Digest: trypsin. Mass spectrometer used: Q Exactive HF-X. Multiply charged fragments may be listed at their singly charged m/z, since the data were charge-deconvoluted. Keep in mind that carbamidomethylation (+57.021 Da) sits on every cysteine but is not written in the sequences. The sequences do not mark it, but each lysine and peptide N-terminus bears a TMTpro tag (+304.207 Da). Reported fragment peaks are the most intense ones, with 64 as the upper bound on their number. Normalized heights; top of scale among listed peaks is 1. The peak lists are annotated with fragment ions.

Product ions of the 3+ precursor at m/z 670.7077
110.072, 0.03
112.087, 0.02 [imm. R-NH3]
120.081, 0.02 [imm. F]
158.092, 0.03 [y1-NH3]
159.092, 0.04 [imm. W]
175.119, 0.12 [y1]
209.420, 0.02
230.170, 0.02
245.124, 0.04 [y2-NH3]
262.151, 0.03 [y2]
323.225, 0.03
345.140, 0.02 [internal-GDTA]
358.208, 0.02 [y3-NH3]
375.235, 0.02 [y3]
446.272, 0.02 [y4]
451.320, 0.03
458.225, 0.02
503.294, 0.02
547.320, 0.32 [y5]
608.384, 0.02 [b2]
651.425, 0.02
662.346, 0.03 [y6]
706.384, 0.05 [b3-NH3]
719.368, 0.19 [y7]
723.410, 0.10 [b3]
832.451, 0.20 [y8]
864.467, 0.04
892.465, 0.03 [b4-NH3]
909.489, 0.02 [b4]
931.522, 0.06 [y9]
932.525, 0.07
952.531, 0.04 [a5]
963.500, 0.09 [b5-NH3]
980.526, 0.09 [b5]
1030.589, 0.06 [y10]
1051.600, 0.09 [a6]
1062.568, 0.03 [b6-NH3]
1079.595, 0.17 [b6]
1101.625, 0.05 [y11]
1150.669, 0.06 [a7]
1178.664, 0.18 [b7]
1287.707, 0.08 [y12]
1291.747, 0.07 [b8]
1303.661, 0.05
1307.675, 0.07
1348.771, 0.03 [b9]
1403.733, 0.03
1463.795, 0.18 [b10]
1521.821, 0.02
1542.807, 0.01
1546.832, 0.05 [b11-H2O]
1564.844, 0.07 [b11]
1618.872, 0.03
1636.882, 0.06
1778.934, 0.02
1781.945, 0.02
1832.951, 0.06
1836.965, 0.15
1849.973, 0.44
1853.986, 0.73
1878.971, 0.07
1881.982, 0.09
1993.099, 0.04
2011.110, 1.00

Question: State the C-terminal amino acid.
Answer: The residue is arginine (R).

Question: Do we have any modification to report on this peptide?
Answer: No, none.

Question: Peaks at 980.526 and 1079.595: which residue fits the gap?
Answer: The match is valine (V): gap 99.069, residue mass 99.068.

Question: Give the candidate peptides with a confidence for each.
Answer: FRDWAVVLGDTAISR [confident]